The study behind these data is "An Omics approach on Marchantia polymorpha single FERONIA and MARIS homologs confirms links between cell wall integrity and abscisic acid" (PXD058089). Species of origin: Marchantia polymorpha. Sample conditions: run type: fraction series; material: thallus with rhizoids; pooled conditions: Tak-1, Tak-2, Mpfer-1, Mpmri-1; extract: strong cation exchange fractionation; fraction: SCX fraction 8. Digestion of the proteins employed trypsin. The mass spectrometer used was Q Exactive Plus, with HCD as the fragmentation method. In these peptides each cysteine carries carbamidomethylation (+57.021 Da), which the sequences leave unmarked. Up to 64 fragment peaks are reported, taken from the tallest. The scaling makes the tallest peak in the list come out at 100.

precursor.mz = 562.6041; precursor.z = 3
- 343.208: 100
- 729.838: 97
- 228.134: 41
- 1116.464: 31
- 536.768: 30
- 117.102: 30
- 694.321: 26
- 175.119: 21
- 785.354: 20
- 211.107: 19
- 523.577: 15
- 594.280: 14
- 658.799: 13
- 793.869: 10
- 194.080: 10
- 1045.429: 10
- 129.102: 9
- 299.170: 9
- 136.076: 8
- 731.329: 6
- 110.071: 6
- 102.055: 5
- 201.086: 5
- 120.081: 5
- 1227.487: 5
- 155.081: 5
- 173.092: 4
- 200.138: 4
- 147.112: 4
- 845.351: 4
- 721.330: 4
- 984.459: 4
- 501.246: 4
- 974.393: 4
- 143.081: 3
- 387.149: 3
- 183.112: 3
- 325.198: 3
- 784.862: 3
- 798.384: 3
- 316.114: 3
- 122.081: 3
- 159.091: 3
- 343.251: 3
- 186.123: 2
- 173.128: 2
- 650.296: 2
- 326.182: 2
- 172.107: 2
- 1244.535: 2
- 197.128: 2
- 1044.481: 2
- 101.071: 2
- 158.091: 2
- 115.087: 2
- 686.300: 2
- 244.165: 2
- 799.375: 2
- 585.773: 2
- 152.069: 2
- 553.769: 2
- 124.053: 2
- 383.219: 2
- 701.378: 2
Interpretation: VQAAEDAWNSRDPAR
Confidence: 99%
Could also be: none
Molecular formula: C70H108N24O25
Error: -0.8 ppm
Explained intensity: 72%
Cleavages seen: 9 of 14
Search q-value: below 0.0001
From protein: Uncharacterized protein (Mp_4g12620, A0AAF6B988)
Residues: 18-32
Observed mass: 1684.790 Da
Residues whose order the peaks leave open: W8-D12, P13-A14
Fragment ions: imm(Q) 101.071; imm(E) 102.055; internal-AA-28 115.087; internal-AA 143.081; y1-17 158.091; imm(W) 159.091; y3^2 172.107; internal-AE-28 173.092; y1 175.119; a2 200.138; internal-AE 201.086; b2-17 211.107; b2 228.134; b3 299.170; internal-AED 316.114; y3-18 325.198; y3-17 326.182; y3 343.208; internal-AAED 387.149; y8^2 501.246; y9^2 536.768; y10-17^2 585.773; y10^2 594.280; y11-17^2 650.296; y11^2 658.799; y12^2 694.321; y13-17^2 721.330; y13^2 729.838; y14-18^2 784.862; y14-17^2 785.354; y14^2 793.869; y7-17 798.384; y8-17 984.459